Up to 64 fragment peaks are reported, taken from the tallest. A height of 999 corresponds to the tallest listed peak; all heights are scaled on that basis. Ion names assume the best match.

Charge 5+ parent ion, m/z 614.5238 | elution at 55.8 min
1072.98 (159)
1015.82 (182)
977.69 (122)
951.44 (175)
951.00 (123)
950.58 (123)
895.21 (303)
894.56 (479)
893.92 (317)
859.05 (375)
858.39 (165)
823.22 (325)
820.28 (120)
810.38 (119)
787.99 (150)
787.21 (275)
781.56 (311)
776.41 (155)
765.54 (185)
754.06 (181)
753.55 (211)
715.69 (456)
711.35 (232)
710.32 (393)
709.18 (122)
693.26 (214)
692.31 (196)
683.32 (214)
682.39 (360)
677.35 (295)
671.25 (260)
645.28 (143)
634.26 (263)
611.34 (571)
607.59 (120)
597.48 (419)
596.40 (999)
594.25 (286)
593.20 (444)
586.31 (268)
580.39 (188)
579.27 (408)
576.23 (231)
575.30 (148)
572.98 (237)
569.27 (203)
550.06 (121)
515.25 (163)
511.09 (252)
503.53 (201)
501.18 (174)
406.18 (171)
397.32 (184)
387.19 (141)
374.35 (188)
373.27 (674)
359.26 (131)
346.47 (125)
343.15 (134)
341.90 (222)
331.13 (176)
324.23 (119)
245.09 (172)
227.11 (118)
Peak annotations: y6²⁺ = 341.90 | y3 = 373.27 | y3 iso1 = 374.35 | b7²⁺ or y7²⁺ = 406.18 | y15³⁺ = 572.98 | b5-H2O = 593.20 | y16³⁺ = 596.40 | y17³⁺ = 634.26 | y6 = 682.39 | b6-H2O = 692.31 | b6-NH3 = 693.26 | y12²⁺ = 709.18 | b6 = 710.32 | b6 iso1 = 711.35 | y19³⁺ = 715.69 | y13²⁺ = 765.54 | y7 = 810.38 | y14²⁺ = 823.22 | y15²⁺ = 858.39 | y16²⁺ = 893.92 | y17²⁺ = 951.00
Leading candidate: QHDETVTNDEIAADLKEHVIKPVIPEK, 99%
Calculated mass: 3067.5826 Da | Cleavages seen: 11 of 26 | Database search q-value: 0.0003 | Source protein: S-adenosylmethionine synthase 4 (METK4, Q9LUT2) | Residues: 196-222 | Organism: Arabidopsis thaliana | Observed mass: 3067.583 Da | Termini: one end was not made by the enzyme | Stretches of unproven order: Q1-V6, T7-N8, D9-E10, K16-I20, P22-I24, P25-K27

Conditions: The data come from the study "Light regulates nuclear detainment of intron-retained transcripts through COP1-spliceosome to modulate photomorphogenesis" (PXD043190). The sample was taken from Arabidopsis thaliana. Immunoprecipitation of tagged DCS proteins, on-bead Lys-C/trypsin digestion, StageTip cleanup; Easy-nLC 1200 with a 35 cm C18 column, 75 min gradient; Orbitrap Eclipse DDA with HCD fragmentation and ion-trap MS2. The sample: genotype: DCS5 overexpression (YFP tag); treatment: immunoprecipitation bait DCS5 (YFP tag). Proteins were cut into peptides with trypsin. Note that fragmentation was by HCD. Fragment tolerance: 0.5 m/z.